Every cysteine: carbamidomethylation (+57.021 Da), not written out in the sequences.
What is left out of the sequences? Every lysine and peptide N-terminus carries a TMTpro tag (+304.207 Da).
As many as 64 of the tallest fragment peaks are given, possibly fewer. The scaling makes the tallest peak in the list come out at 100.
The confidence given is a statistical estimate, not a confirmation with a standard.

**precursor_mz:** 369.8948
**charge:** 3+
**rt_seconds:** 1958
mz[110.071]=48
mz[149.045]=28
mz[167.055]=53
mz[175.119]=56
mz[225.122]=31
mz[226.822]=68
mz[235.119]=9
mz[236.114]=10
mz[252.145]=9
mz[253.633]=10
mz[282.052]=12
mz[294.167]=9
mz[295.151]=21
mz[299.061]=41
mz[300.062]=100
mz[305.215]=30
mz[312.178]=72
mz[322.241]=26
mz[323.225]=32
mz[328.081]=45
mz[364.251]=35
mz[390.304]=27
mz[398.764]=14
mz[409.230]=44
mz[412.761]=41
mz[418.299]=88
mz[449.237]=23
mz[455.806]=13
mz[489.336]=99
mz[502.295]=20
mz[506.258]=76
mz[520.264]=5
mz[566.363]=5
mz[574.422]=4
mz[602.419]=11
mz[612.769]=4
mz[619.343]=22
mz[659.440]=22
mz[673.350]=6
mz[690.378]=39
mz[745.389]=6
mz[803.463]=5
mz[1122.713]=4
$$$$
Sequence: IALGHHR - highly likely, 95%
Mods: only the fixed ones | Formula: C43[13C]7H83N15[15N]2O11 | Calculated mass: 1106.6634 Da | Precursor neutral mass: 1106.663 Da | Order not shown by the fragments: none
Peak identities: 175.119 y1 +R | 312.178 y2 +H | 449.237 y3 +H | 225.122 y3++ | 506.258 y4 +G | 253.633 y4++ | 619.343 y5 +L | 690.378 y6 +A | 418.299 b1 +I | 489.336 b2 +A | 602.419 b3 +L | 659.440 b4 +G | 294.167 y2-H2O | 295.151 y2-NH3 | 673.350 y6-NH3 | 390.304 a1 | 574.422 a3 | 110.071 H immonium | 305.215 cleaved tag

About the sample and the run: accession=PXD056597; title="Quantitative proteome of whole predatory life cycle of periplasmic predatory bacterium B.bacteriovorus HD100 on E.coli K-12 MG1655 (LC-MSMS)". The sample originates from Bdellovibrio bacteriovorus HD100. The digesting enzyme was trypsin. Instrument used: Orbitrap Fusion Lumos.